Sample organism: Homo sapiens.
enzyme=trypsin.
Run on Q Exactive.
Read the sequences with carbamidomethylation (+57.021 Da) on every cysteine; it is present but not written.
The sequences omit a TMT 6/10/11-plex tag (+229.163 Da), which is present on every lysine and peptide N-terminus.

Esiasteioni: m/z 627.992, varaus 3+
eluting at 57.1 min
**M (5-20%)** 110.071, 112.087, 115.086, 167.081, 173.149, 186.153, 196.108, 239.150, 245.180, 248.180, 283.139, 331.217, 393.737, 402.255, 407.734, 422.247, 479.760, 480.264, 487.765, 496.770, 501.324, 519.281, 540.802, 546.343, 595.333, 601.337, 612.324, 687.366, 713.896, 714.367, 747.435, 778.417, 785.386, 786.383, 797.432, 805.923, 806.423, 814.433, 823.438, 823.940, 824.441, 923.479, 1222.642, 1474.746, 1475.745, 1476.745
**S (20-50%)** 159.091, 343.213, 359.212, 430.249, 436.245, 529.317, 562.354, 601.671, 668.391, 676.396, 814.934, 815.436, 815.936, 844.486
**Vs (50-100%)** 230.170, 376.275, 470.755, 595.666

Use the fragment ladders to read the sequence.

For the precursor at m/z 627.992 in charge state 3+, the neutral mass is 1880.954 Da.

y series (read from the C-terminus; start 19.018, water plus a proton):
y1 376.275: +357.257 = K(+229.16)
y2 562.354: +186.079 = W
y3 676.396: +114.042 = N
y4 747.435: +71.039 = A
y5 844.486: +97.051 = P
Spacing between the final y ion and MH+: 1037.48 = an unread stretch

b series | from N-terminus | start H+ (1.007):
b1 359.212: +358.205 = E with the terminal +229.16
b2 430.249: +71.037 = A
b3 529.317: +99.068 = V

The complement of y 844.486 lies 509.17 from b 529.317: an unread stretch

Partial sequence: EAV(509.17 Da)PANWK.

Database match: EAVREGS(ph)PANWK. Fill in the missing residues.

The gap of 509.17 is REGS(ph), calculated 509.164.
The whole peptide comes to 1880.955 Da, against 1880.954 measured.

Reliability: firm
Assigned peaks: {"112.087": "Imm-R-NH3", "159.091": "Imm-W", "230.170": "whole tag", "283.139": "internal PAN", "331.217": "a_1", "343.213": "b_4++", "359.212": "b_1", "376.275": "y_1", "402.255": "a_2", "407.734": "b_5++", "430.249": "b_2", "436.245": "b_6++", "470.755": "b_7-H3PO4++", "501.324": "a_3", "519.281": "b_8-H3PO4++", "529.317": "b_3", "562.354": "y_2", "595.333": "precursor-H3PO4+++", "668.391": "b_4-NH3", "676.396": "y_3", "747.435": "y_4", "797.432": "b_5-NH3", "844.486": "y_5", "1222.642": "b_10-H3PO4"}